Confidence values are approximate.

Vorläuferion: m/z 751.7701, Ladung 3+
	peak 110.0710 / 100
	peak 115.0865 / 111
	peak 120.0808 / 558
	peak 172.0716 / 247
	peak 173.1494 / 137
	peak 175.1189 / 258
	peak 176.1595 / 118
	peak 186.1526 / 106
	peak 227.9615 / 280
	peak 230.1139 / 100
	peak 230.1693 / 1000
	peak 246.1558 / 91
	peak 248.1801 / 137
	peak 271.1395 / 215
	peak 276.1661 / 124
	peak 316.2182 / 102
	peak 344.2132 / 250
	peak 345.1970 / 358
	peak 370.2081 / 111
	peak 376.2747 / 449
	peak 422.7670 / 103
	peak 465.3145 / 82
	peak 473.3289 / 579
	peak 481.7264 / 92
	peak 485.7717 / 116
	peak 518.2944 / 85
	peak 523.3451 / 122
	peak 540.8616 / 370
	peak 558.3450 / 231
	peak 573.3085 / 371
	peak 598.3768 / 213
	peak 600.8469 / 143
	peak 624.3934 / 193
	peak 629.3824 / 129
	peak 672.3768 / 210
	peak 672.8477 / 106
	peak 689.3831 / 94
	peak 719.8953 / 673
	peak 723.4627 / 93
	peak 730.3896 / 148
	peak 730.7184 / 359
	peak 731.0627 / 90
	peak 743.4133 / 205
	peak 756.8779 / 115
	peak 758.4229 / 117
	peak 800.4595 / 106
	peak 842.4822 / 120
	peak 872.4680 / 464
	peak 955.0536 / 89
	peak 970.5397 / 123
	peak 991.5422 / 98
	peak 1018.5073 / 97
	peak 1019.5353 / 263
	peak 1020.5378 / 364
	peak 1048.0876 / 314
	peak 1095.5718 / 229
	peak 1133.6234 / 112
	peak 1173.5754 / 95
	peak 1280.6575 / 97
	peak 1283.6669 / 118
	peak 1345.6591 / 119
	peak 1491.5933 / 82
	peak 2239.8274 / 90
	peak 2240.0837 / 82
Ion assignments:
376.27,y1 +K[+229.1629]
523.35,y2 +F
624.39,y3 +T
723.46,y4 +V
540.86,y5(2+) +K[+229.1629]
598.38,y6(2+) +D
955.05,y13(2+)
345.20,b1 +[+229.1629]-D
573.31,b3 +VE
672.38,b4 +V
743.41,b5 +A
842.48,b6 +V
1173.58,b9 +TDD
120.08,Imm-F
230.17,cleaved tag
Likeliest peptide: [+229.1629]-DVEVAVTDDK[+229.1629]VTFK[+229.1629], 99%
Theoretical neutral mass: 2252.2872 Da | Precursor error: +0.5 ppm | Share of listed intensity explained: 34% | Bonds covered: 11 of 13 | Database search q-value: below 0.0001 | Order taken from the database: V2-E3, T7-D8

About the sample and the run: Source organism: Drosophila melanogaster. Experimental condition: material: embryos; time: 18-24 h after egg laying; extract: anti-HA immunoprecipitation; mixed conditions: BRWD3-HA IP and Oregon-R control IP, 3 replicates each. Proteins were proteolysed with trypsin. Instrument: Orbitrap Fusion, HCD.